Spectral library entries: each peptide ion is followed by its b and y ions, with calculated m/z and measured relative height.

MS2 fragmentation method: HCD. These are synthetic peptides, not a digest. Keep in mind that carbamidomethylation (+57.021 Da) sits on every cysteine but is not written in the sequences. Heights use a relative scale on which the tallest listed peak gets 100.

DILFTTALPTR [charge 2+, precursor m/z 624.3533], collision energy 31
175.119:7.0 y1
229.118:77.0 b2
342.202:51.0 b3
373.219:34.0 y3
380.222:2.0 y7²⁺
486.303:22.0 y4
489.271:8.0 b4
557.341:28.0 y5
590.318:3.0 b5
658.388:46.0 y6
759.436:100.0 y7
762.403:1.0 b7
906.504:82.0 y8
1019.588:26.0 y9

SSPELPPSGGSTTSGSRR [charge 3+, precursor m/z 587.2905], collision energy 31
175.071:2.0 b2
175.119:3.0 y1
401.167:3.0 b4
514.251:2.0 b5
526.758:1.0 y11²⁺
575.284:14.0 y12²⁺
623.810:100.0 y13²⁺
680.352:21.0 y14²⁺
744.874:9.0 y15²⁺
793.400:12.0 y16²⁺

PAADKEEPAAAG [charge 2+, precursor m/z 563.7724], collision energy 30
147.076:30.0 y2
169.097:57.0 b2
218.114:6.0 y3
240.134:29.0 b3
355.161:10.0 b4
371.174:11.0 b7²⁺
386.203:7.0 y5
419.701:10.0 b8²⁺
455.219:40.0 b9²⁺
483.256:6.0 b5
490.738:100.0 b10²⁺
515.246:5.0 y6
526.256:43.0 b11²⁺
644.289:7.0 y7
741.341:26.0 b7
838.394:5.0 b8
887.411:17.0 y9
909.431:12.0 b9
958.448:34.0 y10
980.468:29.0 b10
1029.485:7.0 y11